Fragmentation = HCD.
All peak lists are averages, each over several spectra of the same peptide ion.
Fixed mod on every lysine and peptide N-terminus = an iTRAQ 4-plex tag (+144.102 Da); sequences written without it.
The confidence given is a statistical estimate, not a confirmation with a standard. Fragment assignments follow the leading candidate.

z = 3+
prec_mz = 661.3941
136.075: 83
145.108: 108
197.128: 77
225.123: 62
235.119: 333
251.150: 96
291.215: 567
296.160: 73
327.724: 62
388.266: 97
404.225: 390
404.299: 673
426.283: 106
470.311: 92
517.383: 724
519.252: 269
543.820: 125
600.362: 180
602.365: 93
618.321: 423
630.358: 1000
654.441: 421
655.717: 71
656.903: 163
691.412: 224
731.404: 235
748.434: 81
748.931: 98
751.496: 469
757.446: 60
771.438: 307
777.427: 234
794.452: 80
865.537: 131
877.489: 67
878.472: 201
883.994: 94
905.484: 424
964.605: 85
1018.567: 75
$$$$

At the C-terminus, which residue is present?
Lysine, i.e. K.

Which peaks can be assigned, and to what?
145.11 tag ion | 235.12 internal-PH | 251.15 internal-HL | 291.22 y1 | 327.72 y4++ | 404.30 y2 | 426.28 b3-H2O | 517.38 y3 | 602.37 a5 | 630.36 b5 | 654.44 y4 | 655.72 parent-NH3+++ | 751.50 y5 | 777.43 b6 | 865.54 y6 | 877.49 a7 | 905.48 b7 | 964.61 y7 | 1018.57 b8

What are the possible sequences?
  VLSGEFQIVNPHLLK (prob. 0.99)